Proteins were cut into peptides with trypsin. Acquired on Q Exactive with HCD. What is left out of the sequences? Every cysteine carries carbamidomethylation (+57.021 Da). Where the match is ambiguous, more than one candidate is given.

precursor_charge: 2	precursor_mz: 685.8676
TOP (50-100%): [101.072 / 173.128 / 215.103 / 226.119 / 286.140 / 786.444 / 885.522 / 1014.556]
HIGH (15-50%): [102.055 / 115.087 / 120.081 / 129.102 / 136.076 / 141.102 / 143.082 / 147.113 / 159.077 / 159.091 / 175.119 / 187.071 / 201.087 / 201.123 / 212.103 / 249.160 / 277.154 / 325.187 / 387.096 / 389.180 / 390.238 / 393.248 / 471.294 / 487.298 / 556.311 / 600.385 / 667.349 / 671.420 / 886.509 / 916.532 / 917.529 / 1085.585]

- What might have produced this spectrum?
  VDAAEVDALIQAR [near certain, 99%]

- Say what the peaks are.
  {"175.119": "y1", "487.298": "y4", "600.385": "y5", "671.420": "y6", "786.444": "y7", "885.522": "y8", "1014.556": "y9", "1085.585": "y10", "215.103": "b2", "286.140": "b3", "101.072": "imm. Q", "102.055": "imm. E"}